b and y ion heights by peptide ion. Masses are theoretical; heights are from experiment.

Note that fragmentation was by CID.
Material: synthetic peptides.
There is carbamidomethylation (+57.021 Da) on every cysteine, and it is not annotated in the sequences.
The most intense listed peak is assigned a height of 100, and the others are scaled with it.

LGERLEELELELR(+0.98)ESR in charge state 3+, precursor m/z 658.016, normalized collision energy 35
1) (262.151,28) [y(2)]
2) (331.185,5) [y(5)^2]
3) (391.194,59) [y(3)]
4) (395.706,2) [y(6)^2]
5) (414.217,2) [b(7)^2]
6) (452.248,13) [y(7)^2]
7) (456.257,5) [b(4)]
8) (470.759,9) [b(8)^2]
9) (516.770,2) [y(8)^2]
10) (535.280,39) [b(9)^2]
11) (548.279,41) [y(4)]
12) (569.341,3) [b(5)]
13) (573.312,8) [y(9)^2]
14) (591.822,75) [b(10)^2]
15) (637.833,65) [y(10)^2]
16) (698.383,9) [b(6)]
17) (712.885,100) [b(12)^2]
18) (790.405,27) [y(6)]
19) (791.428,59) [b(13)^2]
20) (827.426,11) [b(7)]
21) (855.949,59) [b(14)^2]
22) (899.465,41) [b(15)^2]
23) (901.468,2) [y(14)^2]
24) (903.489,12) [y(7)]
25) (940.510,12) [b(8)]
26) (1032.532,3) [y(8)]
27) (1069.552,26) [b(9)]
28) (1182.636,8) [b(10)]
29) (1311.679,6) [b(11)]
30) (1424.763,1) [b(12)]

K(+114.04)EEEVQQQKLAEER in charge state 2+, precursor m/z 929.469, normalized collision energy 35
1) (304.162,42) [y(2)]
2) (372.188,12) [b(2)]
3) (433.204,28) [y(3)]
4) (437.243,2) [y(7)^2]
5) (501.230,17) [b(3)]
6) (504.241,80) [y(4)]
7) (565.302,1) [y(9)^2]
8) (614.836,8) [y(10)^2]
9) (617.325,87) [y(5)]
10) (630.273,24) [b(4)]
11) (679.357,6) [y(11)^2]
12) (713.370,3) [b(11)^2]
13) (729.341,39) [b(5)]
14) (743.878,75) [y(12)^2]
15) (745.420,74) [y(6)]
16) (808.400,15) [y(13)^2]
17) (842.413,4) [b(13)^2]
18) (857.400,27) [b(6)]
19) (873.479,53) [y(7)]
20) (985.458,26) [b(7)]
21) (1001.537,65) [y(8)]
22) (1113.517,33) [b(8)]
23) (1129.596,100) [y(9)]
24) (1228.664,64) [y(10)]
25) (1241.612,20) [b(9)]
26) (1354.696,31) [b(10)]
27) (1357.707,38) [y(11)]
28) (1425.733,24) [b(11)]
29) (1486.750,34) [y(12)]
30) (1554.776,35) [b(12)]
31) (1683.818,12) [b(13)]

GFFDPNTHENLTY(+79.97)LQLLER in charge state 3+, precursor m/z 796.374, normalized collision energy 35
1) (304.162,14) [y(2)]
2) (352.166,5) [b(3)]
3) (417.246,21) [y(3)]
4) (467.193,13) [b(4)]
5) (523.222,1) [b(9)^2]
6) (530.330,28) [y(4)]
7) (558.278,24) [y(8)^2]
8) (564.245,1) [b(5)]
9) (580.244,2) [b(10)^2]
10) (614.820,12) [y(9)^2]
11) (636.786,21) [b(11)^2]
12) (658.388,29) [y(5)]
13) (671.842,4) [y(10)^2]
14) (678.288,17) [b(6)]
15) (687.310,14) [b(12)^2]
16) (736.363,2) [y(11)^2]
17) (771.472,29) [y(6)]
18) (779.336,8) [b(7)]
19) (808.825,19) [b(13)^2]
20) (855.417,4) [y(13)^2]
21) (865.367,23) [b(14)^2]
22) (912.438,8) [y(14)^2]
23) (929.396,33) [b(15)^2]
24) (960.964,100) [y(15)^2]
25) (985.938,45) [b(16)^2]
26) (1014.502,29) [y(7)]
27) (1018.478,63) [y(16)^2]
28) (1042.480,42) [b(17)^2]
29) (1045.437,3) [b(9)]
30) (1092.012,74) [y(17)^2]
31) (1107.001,18) [b(18)^2]
32) (1115.550,16) [y(8)]
33) (1159.480,7) [b(10)]
34) (1228.634,2) [y(9)]
35) (1272.564,14) [b(11)]
36) (1373.612,1) [b(12)]

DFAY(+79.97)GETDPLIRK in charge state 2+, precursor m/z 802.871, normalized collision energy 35
1) (263.103,2) [b(2)]
2) (303.214,4) [y(2)]
3) (334.140,4) [b(3)]
4) (416.298,2) [y(3)]
5) (514.790,1) [y(9)^2]
6) (529.382,1) [y(4)]
7) (577.169,12) [b(4)]
8) (626.435,100) [y(5)]
9) (634.191,3) [b(5)]
10) (636.305,7) [y(10)^2]
11) (671.824,14) [y(11)^2]
12) (729.819,1) [b(12)^2]
13) (741.462,7) [y(6)]
14) (745.358,31) [y(12)^2]
15) (763.233,12) [b(6)]
16) (842.509,10) [y(7)]
17) (864.281,7) [b(7)]
18) (971.552,3) [y(8)]
19) (979.308,36) [b(8)]
20) (1028.573,16) [y(9)]
21) (1189.445,2) [b(10)]
22) (1271.603,4) [y(10)]
23) (1302.529,3) [b(11)]
24) (1342.640,2) [y(11)]
25) (1458.630,3) [b(12)]

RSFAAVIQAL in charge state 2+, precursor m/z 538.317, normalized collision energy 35
1) (203.139,7) [y(2)]
2) (331.198,10) [y(3)]
3) (373.221,7) [b(7)^2]
4) (437.251,14) [b(8)^2]
5) (444.282,17) [y(4)]
6) (472.769,100) [b(9)^2]
7) (533.283,4) [b(5)]
8) (632.352,23) [b(6)]
9) (745.436,17) [b(7)]
10) (873.494,19) [b(8)]
11) (944.531,4) [b(9)]

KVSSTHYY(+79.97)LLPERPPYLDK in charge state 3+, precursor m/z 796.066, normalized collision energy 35
1) (262.140,9) [y(2)]
2) (315.203,4) [b(3)]
3) (318.174,3) [y(5)^2]
4) (366.700,1) [y(6)^2]
5) (375.224,9) [y(3)]
6) (402.235,3) [b(4)]
7) (444.751,7) [y(7)^2]
8) (503.282,5) [b(5)]
9) (509.272,5) [y(8)^2]
10) (523.721,56) [b(8)^2]
11) (538.287,4) [y(4)]
12) (557.798,100) [y(9)^2]
13) (580.263,33) [b(9)^2]
14) (614.340,9) [y(10)^2]
15) (635.340,5) [y(5)]
16) (636.805,46) [b(10)^2]
17) (640.341,12) [b(6)]
18) (670.882,6) [y(11)^2]
19) (685.331,3) [b(11)^2]
20) (732.393,28) [y(6)]
21) (749.853,2) [b(12)^2]
22) (803.405,1) [b(7)]
23) (827.903,16) [b(13)^2]
24) (873.929,10) [y(13)^2]
25) (876.429,2) [b(14)^2]
26) (888.494,10) [y(7)]
27) (924.956,5) [b(15)^2]
28) (942.458,16) [y(14)^2]
29) (992.982,8) [y(15)^2]
30) (1006.487,12) [b(16)^2]
31) (1017.536,4) [y(8)]
32) (1036.498,16) [y(16)^2]
33) (1046.434,17) [b(8)]
34) (1063.030,18) [b(17)^2]
35) (1080.014,32) [y(17)^2]
36) (1114.589,97) [y(9)]
37) (1120.543,49) [b(18)^2]
38) (1129.548,18) [y(18)^2]
39) (1159.518,16) [b(9)]
40) (1227.673,11) [y(10)]
41) (1272.602,32) [b(10)]
42) (1340.757,3) [y(11)]
43) (1498.698,2) [b(12)]

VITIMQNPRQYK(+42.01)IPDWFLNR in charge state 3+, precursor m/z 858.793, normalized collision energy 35
1) (314.207,3) [b(3)]
2) (402.246,2) [y(3)]
3) (427.292,4) [b(4)]
4) (474.240,21) [y(7)^2]
5) (530.782,3) [y(8)^2]
6) (549.314,5) [y(4)]
7) (558.332,6) [b(5)]
8) (591.327,1) [b(10)^2]
9) (672.858,2) [b(11)^2]
10) (686.391,7) [b(6)]
11) (697.367,2) [y(10)^2]
12) (735.394,15) [y(5)]
13) (757.911,56) [b(12)^2]
14) (761.396,1) [y(11)^2]
15) (800.433,12) [b(7)]
16) (814.453,59) [b(13)^2]
17) (839.447,3) [y(12)^2]
18) (850.421,4) [y(6)]
19) (887.973,20) [y(13)^2]
20) (897.486,1) [b(8)]
21) (920.493,2) [b(15)^2]
22) (944.995,44) [y(14)^2]
23) (947.473,100) [y(7)]
24) (1009.024,41) [y(15)^2]
25) (1013.533,4) [b(16)^2]
26) (1053.587,2) [b(9)]
27) (1060.557,16) [y(8)]
28) (1074.544,62) [y(16)^2]
29) (1087.067,3) [b(17)^2]
30) (1131.086,22) [y(17)^2]
31) (1143.609,2) [b(18)^2]
32) (1181.646,82) [b(10)]
33) (1200.630,2) [b(19)^2]
34) (1230.663,4) [y(9)]
35) (1344.709,2) [b(11)]
36) (1514.815,2) [b(12)]
37) (1627.899,7) [b(13)]

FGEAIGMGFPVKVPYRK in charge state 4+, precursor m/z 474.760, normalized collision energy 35
1) (205.097,5) [b(2)]
2) (233.642,1) [y(3)^2]
3) (282.169,4) [y(4)^2]
4) (329.543,19) [y(8)^3]
5) (331.703,3) [y(5)^2]
6) (334.140,3) [b(3)]
7) (378.566,6) [y(9)^3]
8) (395.750,2) [y(6)^2]
9) (397.573,8) [y(10)^3]
10) (405.177,11) [b(4)]
11) (441.253,10) [y(11)^3]
12) (445.285,3) [y(7)^2]
13) (460.260,40) [y(12)^3]
14) (466.277,4) [y(3)]
15) (493.811,100) [y(8)^2]
16) (497.955,7) [y(13)^3]
17) (518.261,9) [b(5)]
18) (521.634,5) [y(14)^3]
19) (563.330,10) [y(4)]
20) (564.648,10) [y(15)^3]
21) (567.345,12) [y(9)^2]
22) (575.282,14) [b(6)]
23) (583.655,13) [y(16)^3]
24) (583.976,11) [b(16)^3]
25) (595.856,64) [y(10)^2]
26) (617.818,2) [b(12)^2]
27) (661.376,9) [y(11)^2]
28) (662.398,5) [y(5)]
29) (667.352,1) [b(13)^2]
30) (689.887,19) [y(12)^2]
31) (706.323,4) [b(7)]
32) (746.429,3) [y(13)^2]
33) (763.344,13) [b(8)]
34) (781.947,1) [y(14)^2]
35) (790.493,1) [y(6)]

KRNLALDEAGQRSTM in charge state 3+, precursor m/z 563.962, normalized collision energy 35
1) (200.127,1) [b(3)^2]
2) (247.623,5) [y(4)^2]
3) (251.106,5) [y(2)]
4) (285.203,2) [b(2)]
5) (292.187,4) [b(5)^2]
6) (311.652,3) [y(5)^2]
7) (338.138,3) [y(3)]
8) (340.163,7) [y(6)^2]
9) (348.729,17) [b(6)^2]
10) (375.682,7) [y(7)^2]
11) (399.246,3) [b(3)]
12) (406.243,73) [b(7)^2]
13) (440.203,5) [y(8)^2]
14) (470.764,33) [b(8)^2]
15) (494.239,18) [y(4)]
16) (497.717,18) [y(9)^2]
17) (506.283,50) [b(9)^2]
18) (512.330,7) [b(4)]
19) (534.793,13) [b(10)^2]
20) (554.259,37) [y(10)^2]
21) (583.367,14) [b(5)]
22) (589.777,2) [y(11)^2]
23) (598.823,9) [b(11)^2]
24) (622.298,14) [y(5)]
25) (646.319,2) [y(12)^2]
26) (676.873,18) [b(12)^2]
27) (679.319,100) [y(6)]
28) (696.452,21) [b(6)]
29) (703.341,2) [y(13)^2]
30) (720.389,17) [b(13)^2]
31) (750.356,46) [y(7)]
32) (770.913,33) [b(14)^2]
33) (781.391,17) [y(14)^2]
34) (811.478,11) [b(7)]
35) (879.399,34) [y(8)]
36) (940.521,6) [b(8)]
37) (994.426,12) [y(9)]
38) (1011.558,3) [b(9)]
39) (1107.510,2) [y(10)]

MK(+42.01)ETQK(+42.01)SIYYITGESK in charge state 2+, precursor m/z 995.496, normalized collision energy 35
1) (302.153,10) [b(2)]
2) (363.187,1) [y(3)]
3) (420.209,13) [y(4)]
4) (431.196,18) [b(3)]
5) (521.257,40) [y(5)]
6) (532.244,7) [b(4)]
7) (634.341,31) [y(6)]
8) (660.302,10) [b(5)]
9) (678.829,1) [b(10)^2]
10) (729.877,1) [y(12)^2]
11) (735.371,1) [b(11)^2]
12) (780.401,2) [y(13)^2]
13) (797.404,62) [y(7)]
14) (814.405,2) [b(13)^2]
15) (830.408,28) [b(6)]
16) (917.440,8) [b(7)]
17) (922.443,1) [b(15)^2]
18) (929.975,6) [y(15)^2]
19) (960.467,91) [y(8)]
20) (1030.524,14) [b(8)]
21) (1073.551,26) [y(9)]
22) (1160.583,100) [y(10)]
23) (1193.587,21) [b(9)]
24) (1330.689,57) [y(11)]
25) (1356.650,15) [b(10)]
26) (1458.747,20) [y(12)]
27) (1469.734,18) [b(11)]
28) (1559.795,40) [y(13)]
29) (1570.782,7) [b(12)]
30) (1688.838,37) [y(14)]
31) (1756.846,6) [b(14)]
32) (1843.878,1) [b(15)]

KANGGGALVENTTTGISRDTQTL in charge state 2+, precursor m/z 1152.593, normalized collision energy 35
1) (371.204,1) [b(4)]
2) (428.225,2) [b(5)]
3) (485.247,3) [b(6)]
4) (506.265,3) [b(11)^2]
5) (556.284,6) [b(7)]
6) (556.788,1) [b(12)^2]
7) (577.283,1) [y(5)]
8) (596.812,1) [y(11)^2]
9) (607.312,2) [b(13)^2]
10) (657.836,1) [b(14)^2]
11) (669.368,16) [b(8)]
12) (733.384,15) [y(6)]
13) (768.436,23) [b(9)]
14) (786.405,4) [b(17)^2]
15) (818.413,2) [y(15)^2]
16) (820.416,55) [y(7)]
17) (864.455,15) [b(18)^2]
18) (874.955,3) [y(16)^2]
19) (897.479,26) [b(10)]
20) (910.473,2) [y(17)^2]
21) (921.969,100) [b(19)^2]
22) (933.500,14) [y(8)]
23) (938.984,2) [y(18)^2]
24) (967.495,2) [y(19)^2]
25) (972.493,12) [b(20)^2]
26) (990.521,47) [y(9)]
27) (996.006,6) [y(20)^2]
28) (1011.522,15) [b(11)]
29) (1036.522,34) [b(21)^2]
30) (1053.027,6) [y(21)^2]
31) (1087.046,46) [b(22)^2]
32) (1088.546,28) [y(22)^2]
33) (1091.569,35) [y(10)]
34) (1112.569,16) [b(12)]
35) (1192.617,33) [y(11)]
36) (1213.617,8) [b(13)]
37) (1293.664,28) [y(12)]
38) (1314.665,12) [b(14)]
39) (1371.686,5) [b(15)]
40) (1407.707,65) [y(13)]
41) (1484.770,21) [b(16)]
42) (1536.750,87) [y(14)]
43) (1571.802,4) [b(17)]
44) (1635.818,48) [y(15)]
45) (1727.903,3) [b(18)]
46) (1748.902,22) [y(16)]
47) (1819.940,7) [y(17)]
48) (1842.930,6) [b(19)]
49) (1876.961,10) [y(18)]
50) (1933.983,7) [y(19)]
51) (1943.978,1) [b(20)]
52) (1991.004,10) [y(20)]

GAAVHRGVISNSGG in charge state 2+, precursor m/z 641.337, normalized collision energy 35
1) (200.103,3) [b(3)]
2) (220.093,6) [y(3)]
3) (299.171,4) [b(4)]
4) (325.180,1) [b(7)^2]
5) (334.136,3) [y(4)]
6) (374.714,6) [b(8)^2]
7) (421.168,19) [y(5)]
8) (431.256,10) [b(9)^2]
9) (436.230,9) [b(5)]
10) (474.772,4) [b(10)^2]
11) (492.254,20) [y(10)^2]
12) (531.794,41) [b(11)^2]
13) (534.252,27) [y(6)]
14) (541.789,17) [y(11)^2]
15) (575.310,54) [b(12)^2]
16) (577.307,13) [y(12)^2]
17) (592.331,18) [b(6)]
18) (603.821,35) [b(13)^2]
19) (612.826,5) [y(13)^2]
20) (633.320,53) [y(7)]
21) (649.353,1) [b(7)]
22) (690.342,4) [y(8)]
23) (748.421,62) [b(8)]
24) (846.443,21) [y(9)]
25) (861.505,100) [b(9)]
26) (948.537,3) [b(10)]
27) (983.502,36) [y(10)]
28) (1062.580,3) [b(11)]
29) (1082.570,1) [y(11)]
30) (1153.607,1) [y(12)]

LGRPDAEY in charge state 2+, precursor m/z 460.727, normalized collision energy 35
1) (182.081,43) [y(1)]
2) (305.669,2) [b(6)^2]
3) (311.124,2) [y(2)]
4) (327.214,10) [b(3)]
5) (370.190,35) [b(7)^2]
6) (382.161,2) [y(3)]
7) (424.267,1) [b(4)]
8) (539.294,5) [b(5)]
9) (594.241,8) [y(5)]
10) (610.331,15) [b(6)]
11) (739.373,100) [b(7)]
12) (807.363,2) [y(7)]